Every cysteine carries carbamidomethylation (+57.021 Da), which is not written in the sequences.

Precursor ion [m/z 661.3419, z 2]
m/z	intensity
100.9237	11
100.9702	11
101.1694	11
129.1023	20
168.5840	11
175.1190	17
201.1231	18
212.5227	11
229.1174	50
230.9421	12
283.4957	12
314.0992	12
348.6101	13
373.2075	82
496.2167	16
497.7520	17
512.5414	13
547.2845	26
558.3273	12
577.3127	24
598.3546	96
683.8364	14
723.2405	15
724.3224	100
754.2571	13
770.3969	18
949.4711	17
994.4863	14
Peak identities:
b(7)	724.3224
y(5)	598.3546
y(3)	373.2075
b(2)	229.1174
y(10)²⁺	547.2845
y(1)-H2O	129.1023
y(7)	770.3969
a(2)	201.1231
b(9)	949.4711
y(9)²⁺	497.7520
y(9)	994.4863
Leading candidate: VEVSHGDPKPEK
Estimated confidence: good
Other contenders: none in contention
Modified residues: none
Elemental formula: C57H92N16O20
Explained intensity: 67%
Bond coverage: 5 of 11
Taxon: Marchantia polymorpha
Measured neutral mass: 1320.669 Da

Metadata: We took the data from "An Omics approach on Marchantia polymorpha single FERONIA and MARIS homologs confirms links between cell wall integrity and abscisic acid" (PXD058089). In terms of species, the sample is from Marchantia polymorpha. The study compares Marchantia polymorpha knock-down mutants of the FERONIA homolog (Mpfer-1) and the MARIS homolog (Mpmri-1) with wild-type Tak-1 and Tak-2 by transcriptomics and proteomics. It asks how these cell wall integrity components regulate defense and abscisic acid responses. The digesting enzyme was trypsin. Which instrument and fragmentation? Q Exactive Plus and HCD.